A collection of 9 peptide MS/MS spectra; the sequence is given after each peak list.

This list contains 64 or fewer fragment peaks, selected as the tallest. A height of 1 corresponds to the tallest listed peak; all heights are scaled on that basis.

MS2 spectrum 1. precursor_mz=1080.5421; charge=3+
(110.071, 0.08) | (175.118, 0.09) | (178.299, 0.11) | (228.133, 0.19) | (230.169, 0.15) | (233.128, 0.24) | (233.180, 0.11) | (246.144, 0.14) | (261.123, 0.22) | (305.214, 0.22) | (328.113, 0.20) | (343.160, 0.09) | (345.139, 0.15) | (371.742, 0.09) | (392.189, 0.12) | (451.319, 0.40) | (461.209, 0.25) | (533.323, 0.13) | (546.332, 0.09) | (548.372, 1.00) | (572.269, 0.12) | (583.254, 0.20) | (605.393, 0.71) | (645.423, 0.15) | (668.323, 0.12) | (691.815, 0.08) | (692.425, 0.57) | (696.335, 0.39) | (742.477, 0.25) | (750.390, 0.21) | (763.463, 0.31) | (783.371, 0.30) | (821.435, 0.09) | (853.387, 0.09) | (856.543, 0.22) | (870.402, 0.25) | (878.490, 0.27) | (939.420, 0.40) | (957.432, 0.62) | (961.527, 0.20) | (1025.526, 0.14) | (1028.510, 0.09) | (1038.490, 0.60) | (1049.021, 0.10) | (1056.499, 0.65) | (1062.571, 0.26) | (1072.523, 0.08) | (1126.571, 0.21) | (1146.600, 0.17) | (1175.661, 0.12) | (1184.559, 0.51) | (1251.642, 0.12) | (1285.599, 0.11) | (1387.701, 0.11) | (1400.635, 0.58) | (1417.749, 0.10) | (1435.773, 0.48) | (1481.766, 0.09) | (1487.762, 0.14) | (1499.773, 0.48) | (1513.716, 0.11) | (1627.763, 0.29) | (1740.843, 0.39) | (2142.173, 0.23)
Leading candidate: [+304.2071]-C[+45.9877]ELSSSVQTDINLPYLTM[+15.9949]DASGPK[+304.2071]
Confidence in the match: 0.90
Fragment annotation:
y1 +K[+304.2071] 451.32
y2 +P 548.37
y3 +G 605.39
y4 +S 692.43
y5 +A 763.46
y6 +D 878.49
y7 +M[+15.9949] 1025.53
y8 +T 1126.57
y11 +PYL 1499.77
y11++ 750.39
b2 +[+304.2071]-C[+45.9877]E 583.25
b3 +L 696.34
b4 +S 783.37
b5 +S 870.40
b6 +S 957.43
b7 +V 1056.50
b8 +Q 1184.56
b9 +T 1285.60
b10 +D 1400.64
b11 +I 1513.72
b12 +N 1627.76
b13 +L 1740.84
y7-CH4SO 961.53
y8-CH4SO 1062.57
y9-CH4SO 1175.66
y11-CH4SO 1435.77
y11-H2O 1481.77
b6-H2O 939.42
b7-H2O 1038.49
a7 1028.51
int VQ 228.13
int PY-CO 233.13
int PY 261.12
int DIN 343.16
int QTD 345.14
cleaved tag 305.21

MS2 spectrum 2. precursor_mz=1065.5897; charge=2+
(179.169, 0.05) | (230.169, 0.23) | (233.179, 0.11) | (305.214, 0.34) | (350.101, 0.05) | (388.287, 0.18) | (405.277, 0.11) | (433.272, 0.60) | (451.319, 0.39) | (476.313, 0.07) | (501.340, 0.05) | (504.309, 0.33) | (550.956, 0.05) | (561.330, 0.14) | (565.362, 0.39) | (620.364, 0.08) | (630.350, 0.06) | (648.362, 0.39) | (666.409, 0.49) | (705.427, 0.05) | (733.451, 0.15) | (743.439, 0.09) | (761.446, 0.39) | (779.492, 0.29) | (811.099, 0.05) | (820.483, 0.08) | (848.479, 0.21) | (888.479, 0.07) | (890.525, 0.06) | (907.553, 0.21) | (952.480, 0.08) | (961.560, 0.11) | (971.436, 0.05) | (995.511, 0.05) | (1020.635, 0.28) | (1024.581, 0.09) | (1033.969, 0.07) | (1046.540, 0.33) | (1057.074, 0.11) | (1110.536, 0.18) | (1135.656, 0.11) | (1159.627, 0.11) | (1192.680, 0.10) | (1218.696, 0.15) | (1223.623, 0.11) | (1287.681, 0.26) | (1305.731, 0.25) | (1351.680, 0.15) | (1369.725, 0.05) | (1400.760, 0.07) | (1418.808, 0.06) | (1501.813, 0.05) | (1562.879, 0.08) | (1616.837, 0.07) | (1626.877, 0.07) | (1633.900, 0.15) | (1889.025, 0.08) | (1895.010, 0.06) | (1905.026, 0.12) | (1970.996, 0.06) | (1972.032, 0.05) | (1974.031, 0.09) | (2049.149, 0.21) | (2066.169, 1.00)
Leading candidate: (+304.21)-QAGSISM(+15.99)DLQLTNK(+304.21)
Confidence in the match: 0.99
Precursor mass error: +0.0 ppm
Order taken from the database: none
Fragment annotation:
y1 +K(+304.21) 451.32
y2 +N 565.36
y3 +T 666.41
y4 +L 779.49
y5 +Q 907.55
y6 +L 1020.64
y7 +D 1135.66
y9 +SM(+15.99) 1369.73
y12 +GSI 1626.88
b1 +(+304.21)-Q 433.27
b2 +A 504.31
b3 +G 561.33
b4 +S 648.36
b5 +I 761.45
b6 +S 848.48
b7 +M(+15.99) 995.51
b8 +D 1110.54
b9 +L 1223.62
b10 +Q 1351.68
y5-NH3 890.53
y8-CH4SO 1218.70
y9-CH4SO 1305.73
y10-CH4SO 1418.81
y13-CH4SO 1633.90
b4-H2O 630.35
b5-H2O 743.44
b8-CH4SO 1046.54
b9-CH4SO 1159.63
b10-CH4SO 1287.68
b11-CH4SO 1400.76
b12-CH4SO 1501.81
a1 405.28
a2 476.31
a4 620.36
a5 733.45
a6 820.48
precursor-NH3++ 1057.07
int SM(+15.99)D 350.10
cleaved tag 305.21

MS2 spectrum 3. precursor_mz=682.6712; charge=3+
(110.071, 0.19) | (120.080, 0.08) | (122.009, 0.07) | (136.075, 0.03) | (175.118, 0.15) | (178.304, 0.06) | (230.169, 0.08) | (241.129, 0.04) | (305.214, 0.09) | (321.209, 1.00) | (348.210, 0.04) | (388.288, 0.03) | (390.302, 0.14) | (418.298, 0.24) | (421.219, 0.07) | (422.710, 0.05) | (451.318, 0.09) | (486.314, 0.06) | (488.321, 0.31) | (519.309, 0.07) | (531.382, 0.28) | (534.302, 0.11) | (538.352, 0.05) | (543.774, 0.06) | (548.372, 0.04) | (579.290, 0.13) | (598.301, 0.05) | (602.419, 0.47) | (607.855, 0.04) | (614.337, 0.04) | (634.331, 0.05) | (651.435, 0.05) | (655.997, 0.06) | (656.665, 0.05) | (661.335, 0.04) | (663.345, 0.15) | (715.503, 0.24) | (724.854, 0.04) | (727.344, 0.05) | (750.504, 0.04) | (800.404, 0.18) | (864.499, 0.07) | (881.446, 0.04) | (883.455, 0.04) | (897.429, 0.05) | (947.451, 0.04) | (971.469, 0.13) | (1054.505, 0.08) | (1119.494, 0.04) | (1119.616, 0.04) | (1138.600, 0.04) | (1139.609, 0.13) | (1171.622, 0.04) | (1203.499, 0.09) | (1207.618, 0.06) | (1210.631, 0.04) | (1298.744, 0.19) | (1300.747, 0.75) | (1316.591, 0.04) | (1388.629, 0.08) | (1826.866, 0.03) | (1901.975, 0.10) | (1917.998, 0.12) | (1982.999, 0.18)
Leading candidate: [+304.2071]-ILALC[+45.9877]M[+15.9949]GNHELYM[+15.9949]R
Confidence in the match: 0.90
Fragment annotation:
y1 +R 175.12
y4 +LYM[+15.9949] 598.30
y5 +E 727.34
b1 +[+304.2071]-I 418.30
b2 +L 531.38
b3 +A 602.42
b4 +L 715.50
b5 +C[+45.9877] 864.50
b10++ 724.85
y3-CH4SO 421.22
y4-CH4SO 534.30
y5-CH4SO 663.35
y6-CH4SO 800.40
y8-CH4SO 971.47
a1 390.30
precursor-CH4SO+++ 661.34
imm. H 110.07
imm. Y 136.08
cleaved tag 305.21

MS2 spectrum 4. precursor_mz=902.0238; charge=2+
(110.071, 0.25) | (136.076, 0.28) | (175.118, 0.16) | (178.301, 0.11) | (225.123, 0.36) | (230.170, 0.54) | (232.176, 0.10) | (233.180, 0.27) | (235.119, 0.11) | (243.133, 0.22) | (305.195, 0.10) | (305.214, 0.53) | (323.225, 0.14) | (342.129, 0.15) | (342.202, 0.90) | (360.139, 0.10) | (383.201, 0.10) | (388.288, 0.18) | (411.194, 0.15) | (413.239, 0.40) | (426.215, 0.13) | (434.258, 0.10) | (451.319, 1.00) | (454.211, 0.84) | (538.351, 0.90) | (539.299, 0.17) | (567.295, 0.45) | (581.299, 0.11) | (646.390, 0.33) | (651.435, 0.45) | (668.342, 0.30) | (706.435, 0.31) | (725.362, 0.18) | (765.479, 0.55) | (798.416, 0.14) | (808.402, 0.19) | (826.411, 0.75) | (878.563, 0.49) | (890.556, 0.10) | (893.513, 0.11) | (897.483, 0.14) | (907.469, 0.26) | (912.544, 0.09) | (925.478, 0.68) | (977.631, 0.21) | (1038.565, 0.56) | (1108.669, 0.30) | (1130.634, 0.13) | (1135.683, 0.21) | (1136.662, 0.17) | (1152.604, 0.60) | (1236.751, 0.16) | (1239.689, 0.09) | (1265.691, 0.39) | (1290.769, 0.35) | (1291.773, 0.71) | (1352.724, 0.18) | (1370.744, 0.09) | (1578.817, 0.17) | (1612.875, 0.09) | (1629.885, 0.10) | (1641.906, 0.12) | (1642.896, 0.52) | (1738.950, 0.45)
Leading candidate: [+304.2071]-C[+45.9877]ITGTVLNISK[+304.2071]
Confidence in the match: 0.90
Fragment annotation:
y1 +K[+304.2071] 451.32
y2 +S 538.35
y3 +I 651.44
y4 +N 765.48
y5 +L 878.56
y6 +V 977.63
y9 +TGT 1236.75
b1 +[+304.2071]-C[+45.9877] 454.21
b2 +I 567.30
b3 +T 668.34
b4 +G 725.36
b5 +T 826.41
b6 +V 925.48
b7 +L 1038.57
b8 +N 1152.60
b9 +I 1265.69
b10 +S 1352.72
b5-H2O 808.40
b6-H2O 907.47
a1 426.22
a2 539.30
a5 798.42
a6 897.48
precursor-NH3++ 893.51
cleaved tag 305.21

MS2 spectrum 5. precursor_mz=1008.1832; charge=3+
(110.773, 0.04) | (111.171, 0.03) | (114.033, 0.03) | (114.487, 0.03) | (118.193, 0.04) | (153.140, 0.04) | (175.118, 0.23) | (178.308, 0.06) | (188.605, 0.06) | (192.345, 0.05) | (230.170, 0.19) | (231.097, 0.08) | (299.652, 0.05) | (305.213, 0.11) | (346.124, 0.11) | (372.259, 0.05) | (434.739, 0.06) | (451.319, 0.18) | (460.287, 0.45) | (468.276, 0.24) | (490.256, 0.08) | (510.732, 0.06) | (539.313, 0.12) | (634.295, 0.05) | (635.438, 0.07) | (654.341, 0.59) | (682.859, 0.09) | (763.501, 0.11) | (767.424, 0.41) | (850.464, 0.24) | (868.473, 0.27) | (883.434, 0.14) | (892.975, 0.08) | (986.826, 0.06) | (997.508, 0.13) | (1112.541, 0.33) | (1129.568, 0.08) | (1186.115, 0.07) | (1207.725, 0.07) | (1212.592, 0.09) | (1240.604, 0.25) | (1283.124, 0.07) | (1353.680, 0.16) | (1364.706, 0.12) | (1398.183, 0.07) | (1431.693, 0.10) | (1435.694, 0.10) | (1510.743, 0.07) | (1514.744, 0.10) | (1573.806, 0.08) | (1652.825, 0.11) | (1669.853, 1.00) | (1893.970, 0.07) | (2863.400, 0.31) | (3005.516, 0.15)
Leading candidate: [+304.2071]-YADLTEDQLPSC[+45.9877]ESLK[+304.2071]DTIAR
Confidence in the match: 0.90
Fragment annotation:
y1 +R 175.12
y4 +TIA 460.29
y8 1207.73
y12 1669.85
b1 +[+304.2071]-Y 468.28
b2 +A 539.31
b3 +D 654.34
b4 +L 767.42
b5 +T 868.47
b6 +E 997.51
b7 +D 1112.54
b8 +Q 1240.60
b9 +L 1353.68
y12-NH3 1652.83
y14-NH3 1893.97
b5-H2O 850.46
int TE 231.10
int TED 346.12
cleaved tag 305.21

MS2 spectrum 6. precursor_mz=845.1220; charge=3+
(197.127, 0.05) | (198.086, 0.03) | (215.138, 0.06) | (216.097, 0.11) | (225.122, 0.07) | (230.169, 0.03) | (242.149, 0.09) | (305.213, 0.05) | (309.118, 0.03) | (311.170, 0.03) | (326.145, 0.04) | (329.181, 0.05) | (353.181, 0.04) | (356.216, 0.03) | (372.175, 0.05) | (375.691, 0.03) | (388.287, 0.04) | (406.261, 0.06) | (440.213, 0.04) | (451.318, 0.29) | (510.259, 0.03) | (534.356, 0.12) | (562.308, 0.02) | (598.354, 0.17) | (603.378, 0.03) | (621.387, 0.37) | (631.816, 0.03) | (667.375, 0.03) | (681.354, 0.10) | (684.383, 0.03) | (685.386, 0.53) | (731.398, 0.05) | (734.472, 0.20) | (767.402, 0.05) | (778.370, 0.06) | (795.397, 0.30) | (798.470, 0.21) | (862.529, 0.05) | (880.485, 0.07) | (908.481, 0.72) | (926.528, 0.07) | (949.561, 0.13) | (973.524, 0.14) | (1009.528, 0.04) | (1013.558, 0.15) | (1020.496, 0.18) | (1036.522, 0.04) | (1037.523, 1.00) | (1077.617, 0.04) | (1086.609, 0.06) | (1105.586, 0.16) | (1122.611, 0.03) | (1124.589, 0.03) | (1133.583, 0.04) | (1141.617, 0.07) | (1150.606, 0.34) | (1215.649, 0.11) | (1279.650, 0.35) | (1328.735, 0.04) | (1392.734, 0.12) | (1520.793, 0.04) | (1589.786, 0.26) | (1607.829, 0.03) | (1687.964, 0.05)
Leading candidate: (+304.21)-TM(+15.99)QNLEIELQSQLSM(+15.99)K(+304.21)
Confidence in the match: 0.99
Precursor mass error: +0.7 ppm
Order taken from the database: M2-Q3
Fragment annotation:
y1 +K(+304.21) 451.32
y2 +M(+15.99) 598.35
y3 +S 685.39
y4 +L 798.47
y5 +Q 926.53
y6 +S 1013.56
y7 +Q 1141.62
b1 +(+304.21)-T 406.26
b3 +M(+15.99)Q 681.35
b4 +N 795.40
b5 +L 908.48
b6 +E 1037.52
b7 +I 1150.61
b8 +E 1279.65
b9 +L 1392.73
b10 +Q 1520.79
b11 +S 1607.83
y2-CH4SO 534.36
y3-CH4SO 621.39
y3-H2O 667.38
y4-CH4SO 734.47
y5-CH4SO 862.53
y6-CH4SO 949.56
y7-CH4SO 1077.62
y7-NH3 1124.59
y7-H2O++ 562.31
b4-CH4SO 731.40
b4-NH3 778.37
b6-CH4SO 973.52
b6-NH3 1020.50
b7-CH4SO 1086.61
b7-NH3 1133.58
b8-CH4SO 1215.65
b9-CH4SO 1328.74
a4 767.40
a5 880.49
a6 1009.53
a7 1122.61
int QS-H2O 198.09
int QS 216.10
int LQ 242.15
int LQS-H2O 311.17
int LQS 329.18
int LEI 356.22
int EIE 372.18
cleaved tag 305.21

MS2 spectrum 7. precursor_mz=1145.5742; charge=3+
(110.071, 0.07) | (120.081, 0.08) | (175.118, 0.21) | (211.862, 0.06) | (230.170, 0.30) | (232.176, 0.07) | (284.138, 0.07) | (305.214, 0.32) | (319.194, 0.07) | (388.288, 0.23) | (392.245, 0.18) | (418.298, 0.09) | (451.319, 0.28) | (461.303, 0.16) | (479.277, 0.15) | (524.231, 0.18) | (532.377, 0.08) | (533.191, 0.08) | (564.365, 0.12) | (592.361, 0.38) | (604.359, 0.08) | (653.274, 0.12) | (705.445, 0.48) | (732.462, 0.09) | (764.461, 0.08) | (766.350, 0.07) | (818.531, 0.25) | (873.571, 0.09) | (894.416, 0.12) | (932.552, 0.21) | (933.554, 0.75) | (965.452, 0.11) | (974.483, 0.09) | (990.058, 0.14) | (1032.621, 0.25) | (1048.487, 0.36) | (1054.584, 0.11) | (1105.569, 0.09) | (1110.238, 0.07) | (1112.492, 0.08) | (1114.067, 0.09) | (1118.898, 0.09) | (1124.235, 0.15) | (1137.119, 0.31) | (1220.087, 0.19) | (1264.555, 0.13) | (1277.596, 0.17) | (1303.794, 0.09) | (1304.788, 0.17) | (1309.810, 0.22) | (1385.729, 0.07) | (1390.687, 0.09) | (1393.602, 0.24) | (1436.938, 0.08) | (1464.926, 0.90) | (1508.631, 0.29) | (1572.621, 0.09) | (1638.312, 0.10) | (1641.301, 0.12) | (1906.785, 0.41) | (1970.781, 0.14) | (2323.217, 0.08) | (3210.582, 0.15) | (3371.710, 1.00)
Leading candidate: [+304.2071]-SSILLDVK[+304.2071]PWDDETDM[+15.9949]AQLETC[+45.9877]VR
Confidence in the match: 0.90
Fragment annotation:
y1 +R 175.12
y4 +TC[+45.9877]V 524.23
y5 +E 653.27
y6 +L 766.35
y7 +Q 894.42
y8 +A 965.45
y9 +M[+15.9949] 1112.49
y13 1572.62
y16 +PWD 1970.78
b1 +[+304.2071]-S 392.25
b2 +S 479.28
b3 +I 592.36
b4 +L 705.45
b5 +L 818.53
b6 +D 933.55
b7 +V 1032.62
b8 +K[+304.2071] 1464.93
b15 2323.22
y9-CH4SO 1048.49
y11-CH4SO 1264.56
y12-CH4SO 1393.60
y13-CH4SO 1508.63
y16-CH4SO 1906.79
a3 564.37
a8 1436.94
precursor-CH4SO+++ 1124.24
cleaved tag 305.21

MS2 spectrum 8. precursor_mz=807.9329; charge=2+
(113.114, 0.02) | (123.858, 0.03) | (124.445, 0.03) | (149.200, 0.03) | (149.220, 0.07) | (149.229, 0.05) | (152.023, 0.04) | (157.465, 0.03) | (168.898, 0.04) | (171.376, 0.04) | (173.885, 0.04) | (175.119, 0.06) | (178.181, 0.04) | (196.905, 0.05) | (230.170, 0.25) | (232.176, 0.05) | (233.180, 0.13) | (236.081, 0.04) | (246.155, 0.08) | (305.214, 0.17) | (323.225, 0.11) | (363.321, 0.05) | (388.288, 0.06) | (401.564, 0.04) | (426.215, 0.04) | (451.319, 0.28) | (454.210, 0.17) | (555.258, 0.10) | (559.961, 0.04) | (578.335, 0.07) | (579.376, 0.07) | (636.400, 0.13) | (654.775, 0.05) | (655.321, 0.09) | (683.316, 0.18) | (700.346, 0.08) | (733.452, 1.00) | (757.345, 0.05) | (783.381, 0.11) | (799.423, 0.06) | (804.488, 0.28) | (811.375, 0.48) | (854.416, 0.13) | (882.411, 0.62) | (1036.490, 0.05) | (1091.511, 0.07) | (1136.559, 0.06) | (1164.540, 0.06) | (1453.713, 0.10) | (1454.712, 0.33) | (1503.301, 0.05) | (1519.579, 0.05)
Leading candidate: [+304.2071]-C[+45.9877]TQQAPGQK[+304.2071]
Confidence in the match: 0.90
Fragment annotation:
y1 +K[+304.2071] 451.32
y2 +Q 579.38
y3 +G 636.40
y4 +P 733.45
y5 +A 804.49
b1 +[+304.2071]-C[+45.9877] 454.21
b2 +T 555.26
b3 +Q 683.32
b4 +Q 811.38
b5 +A 882.41
b7 +PG 1036.49
b8 +Q 1164.54
a1 426.22
a3 655.32
a4 783.38
a5 854.42
precursor-NH3++ 799.42
cleaved tag 305.21

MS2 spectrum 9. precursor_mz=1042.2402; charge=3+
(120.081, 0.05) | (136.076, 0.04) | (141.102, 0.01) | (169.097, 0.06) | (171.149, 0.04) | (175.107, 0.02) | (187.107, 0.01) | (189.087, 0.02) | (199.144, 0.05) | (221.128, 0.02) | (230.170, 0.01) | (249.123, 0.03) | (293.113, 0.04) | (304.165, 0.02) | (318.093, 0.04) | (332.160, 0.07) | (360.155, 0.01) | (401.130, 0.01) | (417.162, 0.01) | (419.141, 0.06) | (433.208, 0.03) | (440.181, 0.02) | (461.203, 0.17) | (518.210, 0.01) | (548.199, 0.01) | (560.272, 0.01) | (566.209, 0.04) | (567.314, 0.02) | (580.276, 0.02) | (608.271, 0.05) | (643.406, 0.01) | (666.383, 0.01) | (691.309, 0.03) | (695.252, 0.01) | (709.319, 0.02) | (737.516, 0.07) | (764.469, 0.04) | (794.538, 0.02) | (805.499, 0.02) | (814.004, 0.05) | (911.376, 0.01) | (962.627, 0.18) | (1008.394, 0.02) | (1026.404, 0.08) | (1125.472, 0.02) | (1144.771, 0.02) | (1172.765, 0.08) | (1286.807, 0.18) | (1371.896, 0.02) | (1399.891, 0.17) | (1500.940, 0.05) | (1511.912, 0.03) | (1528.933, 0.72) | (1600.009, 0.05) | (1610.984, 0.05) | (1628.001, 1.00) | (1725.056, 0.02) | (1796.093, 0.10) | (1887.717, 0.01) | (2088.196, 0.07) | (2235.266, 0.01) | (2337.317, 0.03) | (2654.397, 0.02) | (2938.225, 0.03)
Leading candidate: (+304.21)-K(+304.21)GPAPLNLEVPAYEFTSDDVVVVG
Confidence in the match: 0.99
Precursor mass error: -0.0 ppm
Order taken from the database: P3-A4, P5-L6, Y13-E14, T16-V22, V23-G24
Fragment annotation:
y2 +VG 175.11
b1 +(+304.21)-K(+304.21) 737.52
b2 +G 794.54
b4 +PA 962.63
b6 +PL 1172.77
b7 +N 1286.81
b8 +L 1399.89
b9 +E 1528.93
b10 +V 1628.00
b11 +P 1725.06
b12 +A 1796.09
b14 +YE 2088.20
b15 +F 2235.27
b9-NH3 1511.91
b10-NH3 1610.98
b10-H2O++ 805.50
a6 1144.77
a8 1371.90
a9 1500.94
a10 1600.01
int PA-CO 141.10
int PA 169.10
int VV-CO 171.15
int TS 189.09
int VV 199.14
int FT-CO 221.13
int FT 249.12
int YE 293.11
int SDD 318.09
int PAY 332.16
int SDDV 417.16
int TSDD 419.14
int YEF 440.18
int PAYE 461.20
int PLNLE 567.31
int PAYEF 608.27
int PLNLEV 666.38
int PAYEFT 709.32
imm. F 120.08
imm. Y 136.08

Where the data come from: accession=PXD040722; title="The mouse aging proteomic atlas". organism=Mus musculus. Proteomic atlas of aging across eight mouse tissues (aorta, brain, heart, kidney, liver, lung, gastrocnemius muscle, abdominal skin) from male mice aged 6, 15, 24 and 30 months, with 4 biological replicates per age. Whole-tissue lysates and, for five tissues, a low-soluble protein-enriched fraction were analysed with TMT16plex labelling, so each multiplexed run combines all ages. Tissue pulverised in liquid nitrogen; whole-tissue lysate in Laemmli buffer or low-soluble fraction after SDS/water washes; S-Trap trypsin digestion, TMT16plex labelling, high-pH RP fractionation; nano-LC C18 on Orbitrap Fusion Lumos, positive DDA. Digest: trypsin. Measurements were performed with Orbitrap Fusion Lumos as the instrument.